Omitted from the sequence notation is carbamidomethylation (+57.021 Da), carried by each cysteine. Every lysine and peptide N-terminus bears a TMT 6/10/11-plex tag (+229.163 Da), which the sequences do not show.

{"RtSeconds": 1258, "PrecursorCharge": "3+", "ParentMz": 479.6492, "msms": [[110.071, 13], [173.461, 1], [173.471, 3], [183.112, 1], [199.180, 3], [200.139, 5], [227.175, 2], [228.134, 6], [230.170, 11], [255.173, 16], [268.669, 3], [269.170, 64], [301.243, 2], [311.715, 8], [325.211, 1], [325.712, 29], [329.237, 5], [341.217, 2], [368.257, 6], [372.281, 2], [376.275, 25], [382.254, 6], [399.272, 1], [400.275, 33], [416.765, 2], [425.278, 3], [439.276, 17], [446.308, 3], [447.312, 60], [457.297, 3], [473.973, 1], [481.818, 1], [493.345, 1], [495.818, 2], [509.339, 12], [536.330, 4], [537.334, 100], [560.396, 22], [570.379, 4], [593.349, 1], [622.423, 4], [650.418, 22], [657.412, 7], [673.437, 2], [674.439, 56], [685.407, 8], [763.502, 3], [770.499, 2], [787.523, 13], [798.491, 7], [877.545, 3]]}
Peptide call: VAHLINIAK [firm, 99%]
Modified residues: only the fixed ones | Formula: C61[13C]8H119N15[15N]2O15 | Theoretical neutral mass: 1435.9281 Da | Share of listed intensity explained: 87% | Bonds covered: 8 of 8 | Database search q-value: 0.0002 | Taxon: Chaetomium thermophilum | Order taken from the database: none
Annotation:
110.071 → H immonium
199.180 → internal LI-CO
200.139 → internal IN-CO
227.175 → internal LI
228.134 → internal IN
230.170 → intact tag
269.170 → b3++
301.243 → a1
325.712 → b4++
329.237 → b1
341.217 → internal LIN
372.281 → a2
376.275 → y1
382.254 → b5++
400.275 → b2
439.276 → b6++
447.312 → y2
473.973 → parent-NH3+++
495.818 → b7++
509.339 → a3
537.334 → b3
560.396 → y3
622.423 → a4
650.418 → b4
657.412 → y4-NH3
674.439 → y4
763.502 → b5
770.499 → y5-NH3
787.523 → y5
877.545 → b6

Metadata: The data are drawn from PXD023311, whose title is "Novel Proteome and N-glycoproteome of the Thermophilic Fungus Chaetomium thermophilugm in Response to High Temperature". The sample material stems from Thermochaetoides thermophila. Recorded for this sample: strain: CGMCC 3.17990; material: mycelium; medium: CCM medium; time: 3 days growth; temperature: 30, 50 and 55 °C mixed in one TMT set; fraction: 15. Digestion of the proteins employed trypsin. Acquisition details: instrument Q Exactive Plus, fragmentation HCD.